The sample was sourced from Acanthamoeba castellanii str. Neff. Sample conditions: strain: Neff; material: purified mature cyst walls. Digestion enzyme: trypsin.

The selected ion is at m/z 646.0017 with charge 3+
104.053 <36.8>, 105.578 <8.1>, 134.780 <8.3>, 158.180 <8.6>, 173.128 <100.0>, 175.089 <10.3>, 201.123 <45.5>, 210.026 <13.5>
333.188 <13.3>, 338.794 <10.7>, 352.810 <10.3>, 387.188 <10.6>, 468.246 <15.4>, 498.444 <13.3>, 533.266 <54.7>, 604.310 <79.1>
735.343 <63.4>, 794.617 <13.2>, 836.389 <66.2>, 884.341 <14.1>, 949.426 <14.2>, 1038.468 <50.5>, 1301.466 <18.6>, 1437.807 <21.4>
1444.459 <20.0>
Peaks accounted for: 333.188 = y3 | 533.266 = y5 | 604.310 = y6 | 735.343 = y7 | 836.389 = y8 | 1038.468 = y10 | 201.123 = b2 | 387.188 = b4 | 949.426 = y9-H2O | 468.246 = b5-H2O | 173.128 = a2 | 104.053 = imm. M
Peptide: SLADVVSILAMTMAAEGTR
How sure: probable
Runners-up: none
Formula: C81H142N22O28S2
Intensity explained: 76%
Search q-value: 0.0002
Source protein: Proteasome/cyclosome repeat containing protein (ACA1_105760, L8GMH4)
Protein positions: 112-130
Neutral mass: 1934.983 Da